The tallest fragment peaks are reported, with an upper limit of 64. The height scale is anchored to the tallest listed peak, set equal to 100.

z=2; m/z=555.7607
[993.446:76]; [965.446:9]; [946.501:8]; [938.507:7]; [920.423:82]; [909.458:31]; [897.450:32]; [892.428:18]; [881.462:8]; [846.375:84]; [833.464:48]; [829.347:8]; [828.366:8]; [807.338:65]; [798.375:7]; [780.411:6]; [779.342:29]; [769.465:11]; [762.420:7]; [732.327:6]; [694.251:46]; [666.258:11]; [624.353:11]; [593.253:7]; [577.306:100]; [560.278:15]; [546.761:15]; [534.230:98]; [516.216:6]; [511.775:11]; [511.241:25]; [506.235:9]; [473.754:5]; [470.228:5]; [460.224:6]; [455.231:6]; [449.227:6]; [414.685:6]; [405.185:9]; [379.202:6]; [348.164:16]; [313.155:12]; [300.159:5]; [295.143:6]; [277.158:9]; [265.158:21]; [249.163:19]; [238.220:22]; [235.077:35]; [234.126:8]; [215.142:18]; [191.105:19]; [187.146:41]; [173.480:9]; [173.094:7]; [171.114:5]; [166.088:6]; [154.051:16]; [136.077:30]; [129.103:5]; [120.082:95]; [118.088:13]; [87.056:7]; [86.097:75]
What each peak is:
118.088  y1 +V
265.158  y2 +F
379.202  y3 +N
577.306  y5 +PT
235.077  b2 +SM[+15.9949]
348.164  b3 +I
405.185  b4 +G
534.230  b5 +E
732.327  b7 +PT
846.375  b8 +N
993.446  b9 +F
560.278  y5-NH3
470.228  b5-CH4SO
516.216  b5-H2O
828.366  b8-H2O
829.347  b8-NH3
506.235  a5
965.446  a9
546.761  p-H2O++
171.114  int. IG
295.143  int. PTN-H2O
300.159  int. IGE
313.155  int. PTN
460.224  int. PTNF
86.097  Imm-L/I
87.056  Imm-N
120.082  Imm-F
Sequence: SM[+15.9949]IGEPTNFV
Estimated confidence: near certain, 99%
Modifications: oxidation on M2 | Elemental formula: C48H75N11O17S | Theoretical neutral mass: 1109.5063 Da | Precursor mass error: +0.5 ppm | Share of listed intensity explained: 52% | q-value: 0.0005 | Protein match: CDC42 small effector protein 2 (CDC42SE2, Q9NRR3) | Organism: Homo sapiens | Observed mass: 1109.507 Da | Stretches of unproven order: S1-M2, P6-T7

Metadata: The sample under study is from Homo sapiens. The experiment did not involve protease digestion of the sample. The mass spectrometer was Orbitrap Fusion.